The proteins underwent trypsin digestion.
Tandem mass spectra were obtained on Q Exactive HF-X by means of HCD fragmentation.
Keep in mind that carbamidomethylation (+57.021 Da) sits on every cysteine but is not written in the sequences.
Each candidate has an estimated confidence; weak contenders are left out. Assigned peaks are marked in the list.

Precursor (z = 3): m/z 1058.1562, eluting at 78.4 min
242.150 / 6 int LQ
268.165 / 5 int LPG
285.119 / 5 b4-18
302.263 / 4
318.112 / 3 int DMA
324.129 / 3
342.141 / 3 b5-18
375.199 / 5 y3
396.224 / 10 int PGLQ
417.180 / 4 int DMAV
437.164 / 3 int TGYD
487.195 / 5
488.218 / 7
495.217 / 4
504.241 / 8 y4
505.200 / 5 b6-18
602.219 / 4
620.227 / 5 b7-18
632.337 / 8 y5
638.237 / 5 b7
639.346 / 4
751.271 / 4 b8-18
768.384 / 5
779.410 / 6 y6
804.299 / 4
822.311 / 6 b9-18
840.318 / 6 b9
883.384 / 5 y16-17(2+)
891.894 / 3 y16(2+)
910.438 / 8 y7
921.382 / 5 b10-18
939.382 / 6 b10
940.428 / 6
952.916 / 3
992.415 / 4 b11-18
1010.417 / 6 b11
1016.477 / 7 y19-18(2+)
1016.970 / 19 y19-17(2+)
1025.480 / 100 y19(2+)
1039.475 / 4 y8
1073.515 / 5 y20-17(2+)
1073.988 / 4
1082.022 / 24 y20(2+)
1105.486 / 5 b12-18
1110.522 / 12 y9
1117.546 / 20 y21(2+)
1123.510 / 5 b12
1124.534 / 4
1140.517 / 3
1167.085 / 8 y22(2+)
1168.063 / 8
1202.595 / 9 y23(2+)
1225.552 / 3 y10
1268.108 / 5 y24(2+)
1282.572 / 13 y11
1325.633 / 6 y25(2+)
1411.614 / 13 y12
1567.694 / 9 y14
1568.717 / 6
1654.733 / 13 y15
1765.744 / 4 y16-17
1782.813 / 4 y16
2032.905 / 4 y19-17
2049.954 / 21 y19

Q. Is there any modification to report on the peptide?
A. No modification to report.

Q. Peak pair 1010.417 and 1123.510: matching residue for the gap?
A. The difference is 113.093, which corresponds to leucine or isoleucine (L/I), residue mass 113.084.

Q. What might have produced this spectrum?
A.
* GGSTGYDMAVALPGLQSGVEGDAEMFKENNK (confident)

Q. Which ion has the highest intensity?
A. m/z 1025.480 is due to y19(2+), that is, the last 19 residues (PGLQSGVEGDAEMFKENNK), charge 2+.

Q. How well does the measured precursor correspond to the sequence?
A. We calculate m/z 1058.1569, so the error is -0.7 ppm.